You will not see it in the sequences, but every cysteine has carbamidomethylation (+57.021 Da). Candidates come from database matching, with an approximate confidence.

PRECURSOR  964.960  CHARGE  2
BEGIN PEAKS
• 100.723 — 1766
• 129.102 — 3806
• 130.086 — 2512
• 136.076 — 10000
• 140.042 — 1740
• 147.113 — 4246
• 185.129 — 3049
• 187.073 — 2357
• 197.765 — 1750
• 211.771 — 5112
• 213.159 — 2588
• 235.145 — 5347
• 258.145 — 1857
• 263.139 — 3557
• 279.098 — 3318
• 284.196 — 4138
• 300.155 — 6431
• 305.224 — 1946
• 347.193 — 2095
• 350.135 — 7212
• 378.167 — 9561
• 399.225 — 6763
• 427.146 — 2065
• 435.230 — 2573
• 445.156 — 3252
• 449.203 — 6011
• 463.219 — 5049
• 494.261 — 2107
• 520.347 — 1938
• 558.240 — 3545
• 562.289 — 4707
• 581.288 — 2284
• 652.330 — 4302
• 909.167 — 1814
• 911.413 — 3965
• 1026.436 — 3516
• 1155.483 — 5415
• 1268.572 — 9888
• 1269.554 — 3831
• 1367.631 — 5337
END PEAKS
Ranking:
- VYDALVLEDSGDASFAEK (confidence 99%)
Chemical formula: C85H129N19O32
Calculated mass: 1927.9051 Da
Explained intensity: 81%
Bond coverage: 13 of 17
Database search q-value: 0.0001
Protein match: ATP synthase subunit beta (atpD, Q0K5M7)
Taxon: Cupriavidus necator
Measured neutral mass: 1927.905 Da
Interpreted peaks: {"immonium Y": 136.076, "y12": 1268.572, "b3": 378.167, "internal YDA": 350.135, "internal DALV": 399.225, "internal DAL": 300.155, "b4": 449.203, "y11": 1155.483, "a2": 235.145, "y13": 1367.631, "internal YDAL": 463.219, "b5": 562.289, "y6": 652.330, "y1": 147.113, "internal ALV": 284.196, "y9": 911.413, "y1-H2O": 129.102, "b2": 263.139, "y10": 1026.436, "internal YD": 279.098, "internal AL": 185.129, "internal LV": 213.159, "y1-NH3": 130.086, "internal DA": 187.073, "y5": 581.288, "y4": 494.261, "y3": 347.193, "y2-H2O": 258.145}

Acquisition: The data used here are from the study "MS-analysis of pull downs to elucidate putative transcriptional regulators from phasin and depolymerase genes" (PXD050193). The origin of the sample is Cupriavidus necator H16. Experimental condition: strain: Re2058/pCB113 (derived from H16); material: promoter pull-down eluate from crude protein extract; medium: mineral salts medium with canola oil and urea; treatment: promoter DNA pull-down. Digested with trypsin. Measurements were performed with Q Exactive HF as the instrument. Peaks come from MaxQuant's processed lists, in which most multiply charged fragments are given as 1+.